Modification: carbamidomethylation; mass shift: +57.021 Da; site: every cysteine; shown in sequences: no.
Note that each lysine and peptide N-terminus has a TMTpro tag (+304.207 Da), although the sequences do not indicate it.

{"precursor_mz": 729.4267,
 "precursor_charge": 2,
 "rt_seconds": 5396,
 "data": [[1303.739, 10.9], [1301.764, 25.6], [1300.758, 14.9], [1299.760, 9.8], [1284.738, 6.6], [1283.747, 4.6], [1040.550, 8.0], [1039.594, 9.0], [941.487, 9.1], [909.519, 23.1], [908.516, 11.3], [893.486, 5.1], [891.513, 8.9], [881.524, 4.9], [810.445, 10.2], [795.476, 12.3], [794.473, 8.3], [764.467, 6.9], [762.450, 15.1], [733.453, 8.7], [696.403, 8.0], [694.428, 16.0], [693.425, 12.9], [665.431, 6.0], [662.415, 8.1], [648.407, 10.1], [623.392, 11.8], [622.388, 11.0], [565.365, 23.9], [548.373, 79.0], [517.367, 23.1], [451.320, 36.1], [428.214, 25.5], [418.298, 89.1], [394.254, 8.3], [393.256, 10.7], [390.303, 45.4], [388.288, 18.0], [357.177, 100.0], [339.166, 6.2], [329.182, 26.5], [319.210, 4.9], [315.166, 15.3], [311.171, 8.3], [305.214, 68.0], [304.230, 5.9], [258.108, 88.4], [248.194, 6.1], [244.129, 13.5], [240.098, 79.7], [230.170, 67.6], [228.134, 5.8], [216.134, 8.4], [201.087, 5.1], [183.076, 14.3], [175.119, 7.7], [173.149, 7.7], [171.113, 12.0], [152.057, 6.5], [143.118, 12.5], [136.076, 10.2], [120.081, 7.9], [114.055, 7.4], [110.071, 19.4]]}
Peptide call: IVMNMNK - 99%
Mods: only the fixed ones
Formula: C51[13C]14H114N12[15N]4O16S2
Share of listed intensity explained: 28%
Bonds covered: 6 of 6
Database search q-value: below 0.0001
Source protein: Very-long-chain 3-oxoacyl-CoA reductase (HSD17B12, Q53GQ0)
Protein's organism: Homo sapiens
Stretches of unproven order: none
Peak identities:
m/z 451.320: y_1 +K
m/z 565.365: y_2 +N
m/z 696.403: y_3 +M
m/z 810.445: y_4 +N
m/z 941.487: y_5 +M
m/z 1040.550: y_6 +V
m/z 418.298: b_1 +I
m/z 517.367: b_2 +V
m/z 648.407: b_3 +M
m/z 762.450: b_4 +N
m/z 893.486: b_5 +M
m/z 390.303: a_1
m/z 305.214: intact tag
Likely co-fragmented peptide: LFGATNPK (2+), giving y_2 548.373, b_3 622.388, y_3 662.415, b_4 693.425, b_5 794.473, b_6 908.516

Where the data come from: The sample analysed here came from Homo sapiens. The peptides come from proteins digested with trypsin. The measurements used Orbitrap Exploris 480 as the mass spectrometer and HCD for fragmentation.